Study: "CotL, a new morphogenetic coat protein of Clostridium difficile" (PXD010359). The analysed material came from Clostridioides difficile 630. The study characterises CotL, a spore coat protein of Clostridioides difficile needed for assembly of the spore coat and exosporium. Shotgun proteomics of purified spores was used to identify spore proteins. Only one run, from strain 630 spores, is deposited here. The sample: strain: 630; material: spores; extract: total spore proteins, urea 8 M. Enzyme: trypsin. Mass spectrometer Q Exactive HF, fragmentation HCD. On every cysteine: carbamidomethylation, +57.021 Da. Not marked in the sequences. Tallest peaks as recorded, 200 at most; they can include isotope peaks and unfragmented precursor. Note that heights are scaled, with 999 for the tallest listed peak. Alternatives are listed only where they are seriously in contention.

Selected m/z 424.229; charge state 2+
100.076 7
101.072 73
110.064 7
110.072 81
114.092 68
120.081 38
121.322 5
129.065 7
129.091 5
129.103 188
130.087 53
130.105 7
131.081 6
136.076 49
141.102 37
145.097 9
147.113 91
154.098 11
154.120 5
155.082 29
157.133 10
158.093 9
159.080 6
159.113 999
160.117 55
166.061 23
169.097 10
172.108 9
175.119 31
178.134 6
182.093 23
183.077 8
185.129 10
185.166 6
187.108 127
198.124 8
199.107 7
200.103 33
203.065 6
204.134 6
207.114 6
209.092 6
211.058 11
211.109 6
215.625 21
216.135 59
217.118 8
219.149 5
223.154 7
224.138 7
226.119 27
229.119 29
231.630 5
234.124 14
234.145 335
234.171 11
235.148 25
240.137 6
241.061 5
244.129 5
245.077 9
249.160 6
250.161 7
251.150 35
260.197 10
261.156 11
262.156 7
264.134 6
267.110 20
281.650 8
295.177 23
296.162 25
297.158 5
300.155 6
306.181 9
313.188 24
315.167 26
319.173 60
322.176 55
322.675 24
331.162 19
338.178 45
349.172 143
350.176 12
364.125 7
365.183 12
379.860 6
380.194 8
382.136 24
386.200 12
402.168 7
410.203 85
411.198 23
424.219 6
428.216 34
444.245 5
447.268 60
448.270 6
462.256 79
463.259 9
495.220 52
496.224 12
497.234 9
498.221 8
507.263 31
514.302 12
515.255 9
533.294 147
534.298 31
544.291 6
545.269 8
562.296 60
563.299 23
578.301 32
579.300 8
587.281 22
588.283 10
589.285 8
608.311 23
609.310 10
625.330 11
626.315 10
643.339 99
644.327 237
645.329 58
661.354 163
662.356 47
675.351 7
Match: SVQALDSK
Conf.: near certain
Formula: C35H62N10O14
Share of listed intensity explained: 69%
Backbone bonds with an ion: 6 of 7
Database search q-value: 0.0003
From protein: Single-stranded DNA-binding protein (ssb1, Q181R6)
Protein's organism: Clostridioides difficile
Observed mass: 846.443 Da
Residues whose order the peaks leave open: S1-V2
Peak labels: 101.072 = imm(Q) | 129.103 = y1-18 | 130.087 = y1-17 | 130.105 = y1-18 13C | 147.113 = y1 | 157.133 = internal AL-28 | 159.113 = a2 | 160.117 = a2 13C | 169.097 = b2-18 | 172.108 = internal QA-28 | 185.129 = internal AL | 187.108 = b2 | 200.103 = internal QA | 203.065 = internal DS | 216.135 = y2-18 | 217.118 = y2-17 | 229.119 = internal LD | 231.630 = y4^2 | 234.145 = y2 | 235.148 = y2 13C | 297.158 = b3-18 | 300.155 = internal ALD | 313.188 = internal QAL | 315.167 = b3 | 322.176 = y6-18^2 | 322.675 = y6-18^2 13C | 331.162 = y3-18 | 349.172 = y3 | 350.176 = y3 13C | 386.200 = b4 | 428.216 = internal QALD | 444.245 = y4-18 | 462.256 = y4 | 463.259 = y4 13C | 533.294 = y5 | 534.298 = y5 13C | 643.339 = y6-18 | 644.327 = y6-17 | 645.329 = y6-17 13C | 661.354 = y6 | 662.356 = y6 13C
Likely co-fragmented peptide: LHEDLVDKGSR (3+), giving 175.119 = y1 | 251.150 = b2 | 319.173 = y3 | 380.194 = b3 | 447.268 = y4 | 495.220 = b4 | 562.296 = y5